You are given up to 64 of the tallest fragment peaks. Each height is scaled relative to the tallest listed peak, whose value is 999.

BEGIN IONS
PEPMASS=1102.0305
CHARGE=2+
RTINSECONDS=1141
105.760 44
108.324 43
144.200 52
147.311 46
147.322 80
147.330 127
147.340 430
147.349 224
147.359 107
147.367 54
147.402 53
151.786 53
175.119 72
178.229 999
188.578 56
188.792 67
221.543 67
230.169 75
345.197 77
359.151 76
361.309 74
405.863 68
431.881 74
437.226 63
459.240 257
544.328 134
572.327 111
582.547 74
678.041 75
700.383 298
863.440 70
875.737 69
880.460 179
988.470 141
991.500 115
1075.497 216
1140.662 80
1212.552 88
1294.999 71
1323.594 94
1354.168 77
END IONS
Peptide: [TMT6plex]-DNIQYQHSPQEETTQR
Conf.: confident, 99%
Could also be: none
Monoisotopic mass: 2202.0504 Da; Error: -1.8 ppm; Explained intensity: 33%; Backbone bonds with an ion: 9 of 15; Protein match: SH3 domain containing 21 (Sh3d21, F6PUS4); Location: 522-537; Residues the ladder does not order: P9-Q15
Fragment assignments:
  175.119 y1
  230.169 intact tag
  345.197 b1
  459.240 b2
  544.328 a3
  572.327 b3
  700.383 b4
  863.440 b5
  988.470 y8
  991.500 b6
  1075.497 y9
  1212.552 y10
  1323.594 y11-NH3

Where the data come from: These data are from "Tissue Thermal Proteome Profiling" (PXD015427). The sample was taken from Rattus norvegicus. The proteins were cleaved with trypsin. Precursors were fragmented using HCD; instrument: Q Exactive.